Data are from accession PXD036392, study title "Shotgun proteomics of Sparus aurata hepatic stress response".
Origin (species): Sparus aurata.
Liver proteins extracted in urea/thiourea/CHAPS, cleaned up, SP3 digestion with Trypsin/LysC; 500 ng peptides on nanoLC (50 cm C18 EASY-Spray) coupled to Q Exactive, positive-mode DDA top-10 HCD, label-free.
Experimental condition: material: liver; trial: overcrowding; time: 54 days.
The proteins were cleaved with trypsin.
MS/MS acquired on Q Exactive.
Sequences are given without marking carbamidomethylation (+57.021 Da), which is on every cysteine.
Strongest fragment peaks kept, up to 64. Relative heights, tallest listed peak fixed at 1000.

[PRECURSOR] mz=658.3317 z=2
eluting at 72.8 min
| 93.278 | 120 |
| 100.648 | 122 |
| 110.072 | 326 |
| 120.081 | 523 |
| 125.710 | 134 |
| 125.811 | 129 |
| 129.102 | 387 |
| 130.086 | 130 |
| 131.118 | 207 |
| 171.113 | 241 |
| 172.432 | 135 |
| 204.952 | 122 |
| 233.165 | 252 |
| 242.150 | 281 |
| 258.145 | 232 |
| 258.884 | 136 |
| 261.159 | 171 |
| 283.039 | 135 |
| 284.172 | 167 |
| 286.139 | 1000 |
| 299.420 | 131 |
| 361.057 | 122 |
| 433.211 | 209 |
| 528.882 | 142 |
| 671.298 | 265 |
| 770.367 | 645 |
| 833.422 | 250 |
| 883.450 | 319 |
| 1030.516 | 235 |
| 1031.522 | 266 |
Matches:
#1 DGLFIVEEEHK, almost certain, 99%
Mods: none
Error: +2.5 ppm
Matched intensity: 71%
Bonds covered: 5 of 10
Protein match: Formimidoyltransferase-cyclodeaminase (FTCD, A0A671YZ77)
Protein positions: 289-299
Protein's organism: Sparus aurata
Explained peaks: 284.172 -> y2, 671.298 -> y5, 770.367 -> y6, 883.450 -> y7, 1030.516 -> y8, 286.139 -> b3, 433.211 -> b4, 129.102 -> y1-H2O, 130.086 -> y1-NH3, 258.145 -> a3, 171.113 -> internal-GL, 233.165 -> internal-LF-CO, 261.159 -> internal-LF, 110.072 -> Imm-H, 120.081 -> Imm-F, 1031.522 -> y8 M+1